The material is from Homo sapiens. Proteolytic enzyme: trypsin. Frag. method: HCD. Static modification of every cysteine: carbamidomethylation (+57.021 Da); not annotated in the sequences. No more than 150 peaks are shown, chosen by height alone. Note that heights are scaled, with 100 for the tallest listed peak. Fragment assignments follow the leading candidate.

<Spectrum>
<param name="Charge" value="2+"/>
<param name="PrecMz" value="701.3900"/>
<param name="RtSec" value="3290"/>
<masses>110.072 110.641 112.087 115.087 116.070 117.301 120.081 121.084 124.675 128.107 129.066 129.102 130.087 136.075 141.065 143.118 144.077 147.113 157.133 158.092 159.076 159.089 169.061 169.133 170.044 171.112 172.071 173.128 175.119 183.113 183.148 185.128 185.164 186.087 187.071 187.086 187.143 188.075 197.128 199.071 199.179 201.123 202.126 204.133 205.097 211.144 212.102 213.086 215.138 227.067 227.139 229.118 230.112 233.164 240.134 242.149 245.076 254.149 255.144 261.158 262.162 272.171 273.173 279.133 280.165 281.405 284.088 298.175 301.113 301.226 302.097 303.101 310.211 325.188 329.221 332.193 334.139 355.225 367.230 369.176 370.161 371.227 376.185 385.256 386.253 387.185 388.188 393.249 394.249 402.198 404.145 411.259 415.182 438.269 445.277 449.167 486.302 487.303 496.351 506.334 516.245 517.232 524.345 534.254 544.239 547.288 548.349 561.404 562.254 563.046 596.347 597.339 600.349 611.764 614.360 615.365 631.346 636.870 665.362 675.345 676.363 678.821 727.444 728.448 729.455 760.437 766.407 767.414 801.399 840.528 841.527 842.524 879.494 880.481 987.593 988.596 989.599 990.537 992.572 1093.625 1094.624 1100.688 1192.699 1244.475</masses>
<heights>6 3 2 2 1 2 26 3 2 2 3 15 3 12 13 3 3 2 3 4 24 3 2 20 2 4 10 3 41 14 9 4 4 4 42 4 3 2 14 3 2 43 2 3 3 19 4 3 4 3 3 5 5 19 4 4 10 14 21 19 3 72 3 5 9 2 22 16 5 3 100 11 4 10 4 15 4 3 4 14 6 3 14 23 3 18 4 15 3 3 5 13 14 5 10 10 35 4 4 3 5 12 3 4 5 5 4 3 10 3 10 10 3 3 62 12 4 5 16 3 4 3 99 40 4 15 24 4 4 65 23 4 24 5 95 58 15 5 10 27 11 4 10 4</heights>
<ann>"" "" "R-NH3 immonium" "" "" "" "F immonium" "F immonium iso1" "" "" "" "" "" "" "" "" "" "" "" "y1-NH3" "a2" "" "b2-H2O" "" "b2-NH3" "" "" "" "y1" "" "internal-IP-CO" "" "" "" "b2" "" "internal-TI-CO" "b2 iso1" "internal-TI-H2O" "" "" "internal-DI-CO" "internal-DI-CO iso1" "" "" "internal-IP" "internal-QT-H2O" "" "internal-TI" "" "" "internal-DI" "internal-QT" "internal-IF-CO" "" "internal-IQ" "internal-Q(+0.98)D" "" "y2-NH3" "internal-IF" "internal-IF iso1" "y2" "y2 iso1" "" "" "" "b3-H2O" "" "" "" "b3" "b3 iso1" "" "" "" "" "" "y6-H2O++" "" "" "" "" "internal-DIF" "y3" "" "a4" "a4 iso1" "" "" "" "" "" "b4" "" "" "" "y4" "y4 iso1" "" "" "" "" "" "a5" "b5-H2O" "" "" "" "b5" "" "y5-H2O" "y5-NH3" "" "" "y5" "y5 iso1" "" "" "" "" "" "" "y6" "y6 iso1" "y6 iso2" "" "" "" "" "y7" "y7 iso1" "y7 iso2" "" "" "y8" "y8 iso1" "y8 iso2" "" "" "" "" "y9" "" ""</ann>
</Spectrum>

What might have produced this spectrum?
- GQ(+0.98)DIFIIQTIPR: confident

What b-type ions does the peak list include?
b2, b3, b4 and b5.